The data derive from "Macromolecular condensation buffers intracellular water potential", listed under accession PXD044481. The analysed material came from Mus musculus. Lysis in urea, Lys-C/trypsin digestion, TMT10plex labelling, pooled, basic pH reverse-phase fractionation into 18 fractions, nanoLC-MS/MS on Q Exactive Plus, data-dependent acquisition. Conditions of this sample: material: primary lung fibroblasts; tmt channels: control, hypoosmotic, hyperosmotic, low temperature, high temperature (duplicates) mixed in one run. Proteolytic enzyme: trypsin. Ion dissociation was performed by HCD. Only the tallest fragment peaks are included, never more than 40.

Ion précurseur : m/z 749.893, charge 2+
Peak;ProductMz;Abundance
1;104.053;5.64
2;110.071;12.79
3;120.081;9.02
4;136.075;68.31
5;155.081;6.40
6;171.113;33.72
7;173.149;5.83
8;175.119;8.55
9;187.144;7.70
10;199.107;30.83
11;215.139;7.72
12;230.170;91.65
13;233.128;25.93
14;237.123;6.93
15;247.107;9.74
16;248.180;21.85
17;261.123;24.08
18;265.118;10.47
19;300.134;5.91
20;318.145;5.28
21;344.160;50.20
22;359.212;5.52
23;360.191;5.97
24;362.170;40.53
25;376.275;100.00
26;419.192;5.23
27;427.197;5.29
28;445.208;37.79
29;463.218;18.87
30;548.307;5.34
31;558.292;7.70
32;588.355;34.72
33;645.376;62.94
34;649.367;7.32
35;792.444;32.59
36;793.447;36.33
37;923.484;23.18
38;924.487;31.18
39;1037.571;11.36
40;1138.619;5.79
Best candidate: TPYTIMFGPDK(+229.16)
Est. probability: 99%
Modified residues: a TMT 6/10/11-plex tag on K11
Theoretical neutral mass: 1497.7740 Da
Intensity explained: 81%
Source protein: Calnexin (Canx, P35564)
Protein positions: 184-194
Protein's organism: Mus musculus
Observed mass: 1497.771 Da
Order taken from the database: T1-P2, P9-D10
Interpreted peaks:
| m/z | ion |
|---|---|
| 104.053 | imm. M |
| 120.081 | imm. F |
| 136.075 | imm. Y |
| 155.081 | internal-GP |
| 171.113 | a2 |
| 187.144 | internal-TI-28 |
| 199.107 | b2 |
| 215.139 | internal-TI |
| 230.170 | whole tag |
| 233.128 | internal-PY-28 |
| 237.123 | internal-YT-28 |
| 247.107 | internal-YT-18 |
| 261.123 | internal-PY |
| 265.118 | internal-YT |
| 344.160 | b3-18 |
| 362.170 | b3 |
| 376.275 | y1 |
| 445.208 | b4-18 |
| 463.218 | b4 |
| 558.292 | b5-18 |
| 588.355 | y3 |
| 645.376 | y4 |
| 792.444 | y5 |
| 923.484 | y6 |